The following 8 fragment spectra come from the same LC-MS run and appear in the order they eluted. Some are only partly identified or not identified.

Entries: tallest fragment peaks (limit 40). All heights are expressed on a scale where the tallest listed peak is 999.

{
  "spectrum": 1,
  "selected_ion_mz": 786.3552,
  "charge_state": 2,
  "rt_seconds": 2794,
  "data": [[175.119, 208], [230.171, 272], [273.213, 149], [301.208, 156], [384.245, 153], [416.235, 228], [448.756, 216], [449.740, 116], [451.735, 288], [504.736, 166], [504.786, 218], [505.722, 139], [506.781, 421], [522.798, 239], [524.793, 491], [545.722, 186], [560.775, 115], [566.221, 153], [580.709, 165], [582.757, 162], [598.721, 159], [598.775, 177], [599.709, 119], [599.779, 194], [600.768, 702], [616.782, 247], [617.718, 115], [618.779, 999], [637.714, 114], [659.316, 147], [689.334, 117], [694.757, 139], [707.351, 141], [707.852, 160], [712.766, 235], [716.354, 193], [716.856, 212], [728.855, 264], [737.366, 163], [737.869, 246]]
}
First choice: [TMT6plex]-ADGSEGRPSS[Phospho]SGR, very low, 35%; or [TMT6plex]-ADGSEGRPSSS[Phospho]GR, very low, 30%; or [TMT6plex]-ADGSEGRPS[Phospho]SSGR, very low, 25%
Too few site-determining ions to place the modification firmly.
Observed mass: 1570.696 Da
Identified fragments (top candidate): y1 175.119; whole tag 230.171; a1 273.213; b1 301.208; b2 416.235; b7++ 451.735; b5 689.334; prec-H3PO4++ 737.366; prec-H3PO4++ M+1 737.869

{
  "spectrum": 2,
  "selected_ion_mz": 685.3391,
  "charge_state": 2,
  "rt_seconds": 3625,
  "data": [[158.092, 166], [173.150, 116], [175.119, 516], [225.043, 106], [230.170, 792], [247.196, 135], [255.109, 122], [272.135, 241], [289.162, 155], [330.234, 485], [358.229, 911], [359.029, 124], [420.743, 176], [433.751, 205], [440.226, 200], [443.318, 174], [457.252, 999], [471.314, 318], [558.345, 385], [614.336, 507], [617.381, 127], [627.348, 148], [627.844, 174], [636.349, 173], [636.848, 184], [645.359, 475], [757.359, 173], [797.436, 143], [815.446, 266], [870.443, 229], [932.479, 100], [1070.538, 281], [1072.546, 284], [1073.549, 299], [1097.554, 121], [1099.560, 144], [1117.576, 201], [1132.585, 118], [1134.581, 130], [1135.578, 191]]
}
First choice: [TMT6plex]-QISSTS[Phospho]PANR, moderate, 75%; or [TMT6plex]-QISS[Phospho]TSPANR, very low, 15%; or [TMT6plex]-QISST[Phospho]SPANR, very low, 10%
Too few site-determining ions to place the modification firmly.
Observed mass: 1368.664 Da
Identified fragments (top candidate): y1-NH3 158.092; y1 175.119; whole tag 230.170; y2-NH3 272.135; y2 289.162; a1 330.234; b1 358.229; y4-NH3 440.226; a2 443.318; y4 457.252; b2 471.314; b3 558.345; prec-H3PO4++ 636.349; prec-H3PO4++ M+1 636.848; b6-H3PO4 815.446

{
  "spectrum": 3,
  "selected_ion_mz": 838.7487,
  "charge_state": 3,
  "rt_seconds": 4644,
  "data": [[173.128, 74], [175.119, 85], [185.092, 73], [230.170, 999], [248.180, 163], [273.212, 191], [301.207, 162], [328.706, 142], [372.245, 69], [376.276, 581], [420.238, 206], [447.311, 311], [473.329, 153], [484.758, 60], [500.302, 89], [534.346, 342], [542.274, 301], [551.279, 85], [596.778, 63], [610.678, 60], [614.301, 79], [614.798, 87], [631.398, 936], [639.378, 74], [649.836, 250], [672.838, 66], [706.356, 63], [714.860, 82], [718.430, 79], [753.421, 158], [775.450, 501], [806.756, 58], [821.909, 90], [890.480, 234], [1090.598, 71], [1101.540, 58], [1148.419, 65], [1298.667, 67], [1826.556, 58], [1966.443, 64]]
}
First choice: [TMT6plex]-AAQRNS[Phospho]EDSGVTVDGSPSAK[TMT6plex], very high, 98%
Precursor mass error: +3.1 ppm
Observed mass: 2513.224 Da
Identified fragments: internal SP 185.092; whole tag 230.170; a1 273.212; b1 301.207; b4++ 328.706; b2 372.245; y1 376.276; b6-H3PO4++ 420.238; y2 447.311; b7-H3PO4++ 484.758; b3 500.302; y3 534.346; b8-H3PO4++ 542.274; b10-H3PO4++ 614.301; b10-H3PO4++ M+1 614.798; y4 631.398; b4-NH3 639.378; y5 718.430; b5-NH3 753.421; y6 775.450; y7 890.480; y9 1090.598

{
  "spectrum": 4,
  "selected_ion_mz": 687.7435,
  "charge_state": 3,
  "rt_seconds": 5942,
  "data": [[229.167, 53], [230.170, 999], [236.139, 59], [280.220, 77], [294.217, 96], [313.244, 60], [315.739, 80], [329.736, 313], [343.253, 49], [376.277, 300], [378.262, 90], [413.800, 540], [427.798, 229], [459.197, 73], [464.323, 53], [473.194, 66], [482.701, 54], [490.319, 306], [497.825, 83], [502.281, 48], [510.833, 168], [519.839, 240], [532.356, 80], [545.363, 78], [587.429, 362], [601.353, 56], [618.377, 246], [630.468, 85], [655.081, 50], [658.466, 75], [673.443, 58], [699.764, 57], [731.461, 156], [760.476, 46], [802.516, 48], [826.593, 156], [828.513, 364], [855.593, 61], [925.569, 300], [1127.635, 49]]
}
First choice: [TMT6plex]-K[TMT6plex]APVTT[Phospho]PPLQNK[TMT6plex], high, 85%; or [TMT6plex]-K[TMT6plex]APVT[Phospho]TPPLQNK[TMT6plex], very low, 15%
Too few site-determining ions to place the modification firmly.
Precursor mass error: +4.0 ppm
Protein's organism: Arabidopsis thaliana
Observed mass: 2060.209 Da
Identified fragments (top candidate): whole tag 230.170; b1++ 294.217; b2++ 329.736; y1 376.277; b3++ 378.262; b4++ 427.798; y2 490.319; b6-H3PO4++ 519.839; b1 587.429; y3-NH3 601.353; y3 618.377; a2 630.468; prec-H3PO4+++ 655.081; b2 658.466; y4 731.461; y5 828.513; y6 925.569

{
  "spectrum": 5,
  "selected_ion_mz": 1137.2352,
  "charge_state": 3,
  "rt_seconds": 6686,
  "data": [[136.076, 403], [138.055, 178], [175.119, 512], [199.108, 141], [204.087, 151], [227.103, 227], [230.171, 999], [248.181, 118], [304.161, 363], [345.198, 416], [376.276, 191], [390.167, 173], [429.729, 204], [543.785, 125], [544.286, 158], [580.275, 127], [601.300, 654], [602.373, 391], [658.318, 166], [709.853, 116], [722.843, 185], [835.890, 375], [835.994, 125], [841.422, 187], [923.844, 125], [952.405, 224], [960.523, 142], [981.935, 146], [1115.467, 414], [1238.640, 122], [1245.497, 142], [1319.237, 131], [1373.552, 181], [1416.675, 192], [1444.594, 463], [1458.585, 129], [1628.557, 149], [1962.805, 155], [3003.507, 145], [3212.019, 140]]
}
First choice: [TMT6plex]-DNAASTARASIGNEK[TMT6plex]S[Phospho]PDESTIIS[Phospho]K[TMT6plex], very low, 15%; or [TMT6plex]-DNAAS[Phospho]TARASIGNEK[TMT6plex]SPDESTIIS[Phospho]K[TMT6plex], very low, 5%; or [TMT6plex]-DNAASTARASIGNEK[TMT6plex]S[Phospho]PDES[Phospho]TIISK[TMT6plex], very low, 5%; or [TMT6plex]-DNAASTARASIGNEK[TMT6plex]SPDES[Phospho]TIIS[Phospho]K[TMT6plex], very low, 5%
Too few site-determining ions to place the modification firmly.
Observed mass: 3408.684 Da
Identified fragments (top candidate): whole tag 230.171; b1 345.198; y1 376.276; y7++ 543.785; b9++ 544.286; y8++ 601.300
Further peaks fit a co-eluting peptide: [TMT6plex]-DERLDLDDNEPEYEAEEYGGEEFEER (3+), giving y1 175.119; y2 304.161; y4 580.275; y8 952.405; y9 1115.467; y11 1373.552; y12 1444.594

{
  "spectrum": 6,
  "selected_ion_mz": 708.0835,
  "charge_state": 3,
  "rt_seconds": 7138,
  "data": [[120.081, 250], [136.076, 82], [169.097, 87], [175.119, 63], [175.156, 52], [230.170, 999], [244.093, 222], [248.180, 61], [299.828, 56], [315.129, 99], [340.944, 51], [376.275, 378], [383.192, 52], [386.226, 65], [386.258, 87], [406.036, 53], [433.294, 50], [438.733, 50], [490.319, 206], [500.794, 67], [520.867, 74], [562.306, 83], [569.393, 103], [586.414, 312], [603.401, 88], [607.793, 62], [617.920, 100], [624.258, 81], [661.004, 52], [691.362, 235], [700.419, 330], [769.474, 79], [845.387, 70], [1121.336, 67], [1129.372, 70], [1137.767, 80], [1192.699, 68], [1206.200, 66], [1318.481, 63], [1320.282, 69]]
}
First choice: [TMT6plex]-SS[Phospho]ASFVPPPK[TMT6plex]PIK[TMT6plex], low, 60%; or [TMT6plex]-S[Phospho]SASFVPPPK[TMT6plex]PIK[TMT6plex], very low, 30%; or [TMT6plex]-SSAS[Phospho]FVPPPK[TMT6plex]PIK[TMT6plex], very low, 10%
Too few site-determining ions to place the modification firmly.
Observed mass: 2121.229 Da
Identified fragments (top candidate): imm. F 120.081; whole tag 230.170; y1 376.275; b2-H3PO4 386.226; y5++ 520.867; y6++ 569.393; y3 586.414; y7++ 617.920; b4-H2O 624.258; b5-H3PO4 691.362

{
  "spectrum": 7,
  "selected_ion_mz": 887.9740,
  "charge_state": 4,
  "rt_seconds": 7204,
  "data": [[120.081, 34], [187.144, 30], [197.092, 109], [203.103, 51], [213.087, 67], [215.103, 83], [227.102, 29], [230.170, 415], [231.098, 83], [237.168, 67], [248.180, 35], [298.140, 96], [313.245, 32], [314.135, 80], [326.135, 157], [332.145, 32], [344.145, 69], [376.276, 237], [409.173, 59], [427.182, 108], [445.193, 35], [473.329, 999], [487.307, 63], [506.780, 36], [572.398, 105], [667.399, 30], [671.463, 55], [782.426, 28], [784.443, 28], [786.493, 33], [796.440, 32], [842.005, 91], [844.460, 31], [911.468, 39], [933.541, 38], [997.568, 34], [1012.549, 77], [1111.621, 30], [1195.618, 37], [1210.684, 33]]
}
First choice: [Acetyl]-ATETLDEK[TMT6plex]TPEVNS[Phospho]PAK[TMT6plex]EEIDVVPK[TMT6plex], high, 85%; or [Acetyl]-ATETLDEK[TMT6plex]T[Phospho]PEVNSPAK[TMT6plex]EEIDVVPK[TMT6plex], very low, 5%
Too few site-determining ions to place the modification firmly.
Precursor mass error: +4.2 ppm
Observed mass: 3547.867 Da
Identified fragments (top candidate): b2-H2O 197.092; internal TE-CO 203.103; internal TE-H2O 213.087; b2 215.103; internal PE 227.102; whole tag 230.170; internal TE 231.098; y2++ 237.168; internal TET-H2O 314.135; b3-H2O 326.135; internal TET 332.145; b3 344.145; y1 376.276; b4-H2O 427.182; b4 445.193; y2 473.329; internal EK[TMT6plex] 487.307; y3 572.398; y4 671.463; internal PAK[TMT6plex]EE 784.443; y5 786.493; y11++ 842.005; y13-H3PO4++ 933.541

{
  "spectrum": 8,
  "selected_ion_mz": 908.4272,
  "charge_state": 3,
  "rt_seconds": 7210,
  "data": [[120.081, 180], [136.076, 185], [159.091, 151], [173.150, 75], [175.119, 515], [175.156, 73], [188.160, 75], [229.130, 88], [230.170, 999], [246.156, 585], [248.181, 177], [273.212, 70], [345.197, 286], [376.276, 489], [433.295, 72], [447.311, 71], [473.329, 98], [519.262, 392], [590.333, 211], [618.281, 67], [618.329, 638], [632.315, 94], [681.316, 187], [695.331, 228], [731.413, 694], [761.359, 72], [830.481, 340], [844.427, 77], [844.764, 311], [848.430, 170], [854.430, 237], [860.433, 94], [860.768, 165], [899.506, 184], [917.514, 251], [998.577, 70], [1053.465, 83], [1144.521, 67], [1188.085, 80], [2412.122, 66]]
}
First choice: [TMT6plex]-DSSVLVSVSS[Phospho]PM[Oxidation]REYEWAEAR, low, 55%; or [TMT6plex]-DSSVLVSVS[Phospho]SPM[Oxidation]REYEWAEAR, very low, 25%; or [TMT6plex]-DSSVLVSVSSPM[Oxidation]REY[Phospho]EWAEAR, very low, 15%
Too few site-determining ions to place the modification firmly.
Observed mass: 2722.260 Da
Identified fragments (top candidate): imm. Y 136.076; imm. W 159.091; y1 175.119; y2-NH3 229.130; whole tag 230.170; y2 246.156; b1 345.197; b3 519.262; a4 590.333; b4 618.329; y5 632.315; b5 731.413; y6 761.359; b6 830.481; b7-H2O 899.506; b7 917.514; b8-H2O 998.577; y8 1053.465

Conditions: organism=Arabidopsis thaliana. Experimental condition: material: leaf thylakoid membrane; extract: phosphopeptides (Fe3+-NTA IMAC enrichment); fraction: 03. Proteins were proteolysed with trypsin. Data acquired on Q Exactive.